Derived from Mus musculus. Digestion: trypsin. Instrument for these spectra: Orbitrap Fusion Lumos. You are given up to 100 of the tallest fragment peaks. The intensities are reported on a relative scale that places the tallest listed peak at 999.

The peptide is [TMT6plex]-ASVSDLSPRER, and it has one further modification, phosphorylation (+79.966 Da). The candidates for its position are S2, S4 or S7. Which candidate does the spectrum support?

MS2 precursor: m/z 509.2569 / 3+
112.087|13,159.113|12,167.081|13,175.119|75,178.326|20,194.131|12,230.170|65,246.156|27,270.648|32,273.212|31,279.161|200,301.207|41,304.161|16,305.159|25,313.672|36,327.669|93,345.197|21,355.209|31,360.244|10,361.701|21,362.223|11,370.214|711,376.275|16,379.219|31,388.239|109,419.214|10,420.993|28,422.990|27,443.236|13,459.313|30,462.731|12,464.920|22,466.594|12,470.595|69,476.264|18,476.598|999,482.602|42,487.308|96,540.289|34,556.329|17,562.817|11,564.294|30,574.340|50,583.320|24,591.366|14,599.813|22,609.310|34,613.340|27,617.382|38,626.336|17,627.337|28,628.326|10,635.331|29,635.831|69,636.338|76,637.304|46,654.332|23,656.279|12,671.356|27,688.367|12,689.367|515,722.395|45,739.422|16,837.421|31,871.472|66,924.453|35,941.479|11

S7 is the site: [TMT6plex]-ASVSDLS[Phospho]PRER. ion(s): b4 at 574.340 and b5 at 689.367 | fits: S7 | does not fit: S4. Compatible with b2 at 388.239, b3 at 487.308 and b5 at 689.367: S7. Not compatible: S2.

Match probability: 99%
Matched peaks: prec-H3PO4 3+ = 476.60 | y6-H3PO4 2+ = 370.21 | b5 = 689.37 | y4 2+ = 279.16 | b2 = 388.24 | b3 = 487.31 | y1 = 175.12 | b7-H3PO4 = 871.47 | whole tag = 230.17 | b4 = 574.34 | b1 = 301.21 | y5-H3PO4 2+ = 313.67 | y4-NH3 = 540.29 | y4-NH3 2+ = 270.65 | a1 = 273.21 | y10-H3PO4 2+ = 564.29 | a3 = 459.31 | b10-H3PO4 2+ = 627.34 | b5-H2O = 671.36 | b4-H2O = 556.33 | y5-H3PO4 = 626.34 | y2 = 304.16 | y6-H3PO4 = 739.42 | y3-NH3 = 443.24 | imm. R-NH3 = 112.09 | b9-H3PO4 2+ = 562.82 | y8-H3PO4 = 941.48 | a2 = 360.24